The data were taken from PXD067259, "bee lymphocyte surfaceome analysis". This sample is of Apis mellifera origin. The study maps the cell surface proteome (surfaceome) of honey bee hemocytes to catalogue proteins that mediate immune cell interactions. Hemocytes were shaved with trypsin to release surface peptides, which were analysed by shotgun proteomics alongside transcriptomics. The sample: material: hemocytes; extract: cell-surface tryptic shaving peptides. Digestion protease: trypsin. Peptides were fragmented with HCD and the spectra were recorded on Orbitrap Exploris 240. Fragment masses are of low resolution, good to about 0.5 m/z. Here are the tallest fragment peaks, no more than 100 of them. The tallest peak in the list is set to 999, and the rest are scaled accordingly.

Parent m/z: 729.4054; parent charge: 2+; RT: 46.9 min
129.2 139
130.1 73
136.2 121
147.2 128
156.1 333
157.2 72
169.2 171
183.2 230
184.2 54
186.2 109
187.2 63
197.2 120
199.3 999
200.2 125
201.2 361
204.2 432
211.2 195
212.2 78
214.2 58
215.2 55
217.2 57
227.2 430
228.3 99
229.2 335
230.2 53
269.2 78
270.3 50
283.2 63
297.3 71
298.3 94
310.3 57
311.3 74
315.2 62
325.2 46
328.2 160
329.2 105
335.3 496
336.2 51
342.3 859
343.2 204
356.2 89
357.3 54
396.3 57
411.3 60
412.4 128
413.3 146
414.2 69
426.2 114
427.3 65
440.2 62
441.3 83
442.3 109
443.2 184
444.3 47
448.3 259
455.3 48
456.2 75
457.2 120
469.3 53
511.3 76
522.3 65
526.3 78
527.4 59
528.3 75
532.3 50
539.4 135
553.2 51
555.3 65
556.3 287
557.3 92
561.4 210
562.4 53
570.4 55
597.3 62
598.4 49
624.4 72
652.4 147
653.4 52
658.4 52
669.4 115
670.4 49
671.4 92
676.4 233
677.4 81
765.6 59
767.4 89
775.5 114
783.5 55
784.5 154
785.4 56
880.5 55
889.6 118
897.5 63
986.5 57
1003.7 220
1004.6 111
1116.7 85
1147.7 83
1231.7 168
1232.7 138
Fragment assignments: 147.2 y1; 204.2 y2; 335.3 y3; 448.3 y4; 561.4 y5; 676.4 y6; 775.5 y7; 889.6 y8; 1003.7 y9; 1116.7 y10; 1231.7 y11; 227.2 b2; 342.3 b3; 455.3 b4; 897.5 b8; 129.2 y1-H2O; 186.2 y2-H2O; 658.4 y6-H2O; 986.5 y9-NH3; 765.6 b7-NH3; 880.5 b8-NH3; 199.3 a2; 562.4 y5 13C; 677.4 y6 13C; 1004.6 y9 13C; 1232.7 y11 13C
Best candidate: ILDINNVDLIMGK, probability 99%
PTMs: none
Formula: C64H112N16O20S
Calculated monoisotopic mass: 1456.7960 Da
Share of listed intensity explained: 43%
Cleavages seen: 11 of 12
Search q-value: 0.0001
Protein: Mitochondrial import inner membrane translocase subunit TIM44 (LOC412409, A0A7M7R9U3)
Residues: 373-385
Taxon: Apis mellifera
Neutral mass: 1456.796 Da